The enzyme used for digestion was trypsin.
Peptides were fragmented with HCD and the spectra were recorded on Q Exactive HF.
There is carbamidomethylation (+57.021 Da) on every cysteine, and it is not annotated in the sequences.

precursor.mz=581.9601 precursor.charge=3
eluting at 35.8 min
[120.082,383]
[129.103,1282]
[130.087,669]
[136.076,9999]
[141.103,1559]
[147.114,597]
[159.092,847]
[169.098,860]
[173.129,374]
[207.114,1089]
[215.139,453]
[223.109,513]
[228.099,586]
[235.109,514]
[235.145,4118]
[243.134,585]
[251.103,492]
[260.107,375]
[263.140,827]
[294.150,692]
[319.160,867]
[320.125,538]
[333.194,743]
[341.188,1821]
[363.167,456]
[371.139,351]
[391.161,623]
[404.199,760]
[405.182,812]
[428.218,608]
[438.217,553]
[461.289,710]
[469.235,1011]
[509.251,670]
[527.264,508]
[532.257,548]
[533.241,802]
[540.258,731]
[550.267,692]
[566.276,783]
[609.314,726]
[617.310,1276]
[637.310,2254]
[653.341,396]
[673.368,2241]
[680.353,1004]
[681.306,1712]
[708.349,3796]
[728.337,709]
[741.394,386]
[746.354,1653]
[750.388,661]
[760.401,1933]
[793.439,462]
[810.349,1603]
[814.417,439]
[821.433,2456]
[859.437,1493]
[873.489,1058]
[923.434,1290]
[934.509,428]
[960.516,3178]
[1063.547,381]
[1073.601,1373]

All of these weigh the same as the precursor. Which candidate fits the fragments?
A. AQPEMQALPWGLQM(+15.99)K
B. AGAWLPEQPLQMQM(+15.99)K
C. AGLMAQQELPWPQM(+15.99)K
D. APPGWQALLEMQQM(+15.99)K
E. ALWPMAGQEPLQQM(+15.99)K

Option D. Count of matched b and y ions: 2 for A, 4 for B, 2 for C, 13 for D and 5 for E.

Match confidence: 99%
Assignments:
  129.103 y1-H2O
  130.087 y1-NH3
  141.103 a2
  147.114 y1
  159.092 immonium W
  169.098 b2
  294.150 y2
  404.199 y3-H2O
  405.182 y3-NH3
  438.217 int PPGW
  509.251 b5
  532.257 y4-H2O
  533.241 y4-NH3
  540.258 int PGWQA
  550.267 y4
  566.276 int PPGWQ
  609.314 a6
  617.310 y5-CH4SO
  637.310 b6
  653.341 int PGWQAL
  680.353 a7
  681.306 y5
  708.349 b7
  746.354 y6-CH4SO
  793.439 a8
  810.349 y6
  821.433 b8
  859.437 y7-CH4SO
  923.434 y7
  934.509 b9
  1063.547 b10
Probably co-isolated: YVASSYLSLSPDKWK/3 at m/z 581.97, with b2 263.140, y2 333.194, y3 461.289, y5 673.368, y6 760.401, y7 873.489, y8 960.516, y9 1073.601